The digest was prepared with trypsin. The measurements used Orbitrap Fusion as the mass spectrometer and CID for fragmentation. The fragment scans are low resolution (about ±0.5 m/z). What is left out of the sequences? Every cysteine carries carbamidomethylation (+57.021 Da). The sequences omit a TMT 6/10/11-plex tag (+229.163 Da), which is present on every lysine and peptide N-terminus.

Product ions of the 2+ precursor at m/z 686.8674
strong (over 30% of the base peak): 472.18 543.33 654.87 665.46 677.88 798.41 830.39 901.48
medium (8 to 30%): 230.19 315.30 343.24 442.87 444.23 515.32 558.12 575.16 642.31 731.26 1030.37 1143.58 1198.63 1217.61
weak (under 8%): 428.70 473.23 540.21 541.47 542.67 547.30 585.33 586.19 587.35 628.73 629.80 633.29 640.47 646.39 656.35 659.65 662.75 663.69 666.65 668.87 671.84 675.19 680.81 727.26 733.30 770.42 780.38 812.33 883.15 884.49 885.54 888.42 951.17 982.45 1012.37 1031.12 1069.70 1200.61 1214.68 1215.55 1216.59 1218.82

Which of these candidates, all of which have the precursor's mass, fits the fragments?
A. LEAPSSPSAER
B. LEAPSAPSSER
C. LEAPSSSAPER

B (LEAPSAPSSER). Counting the matched b and y ions gives 13 for A, 16 for B and 13 for C.

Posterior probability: 0.99
Interpreted peaks: 575.16 (y5+), 646.39 (y6+), 733.30 (y7+), 830.39 (y8+), 901.48 (y9+), 1030.37 (y10+), 343.24 (b1+), 472.18 (b2+), 543.33 (b3+), 640.47 (b4+), 727.26 (b5+), 798.41 (b6+), 982.45 (b8+), 1069.70 (b9+), 1198.63 (b10+), 558.12 (y5-NH3+), 812.33 (y8-H2O+), 884.49 (y9-NH3+), 1012.37 (y10-H2O+), 780.38 (b6-H2O+), 315.30 (a1+), 444.23 (a2+), 515.32 (a3+), 770.42 (a6+), 677.88 (p-H2O++), 473.23 (b2+ isotope)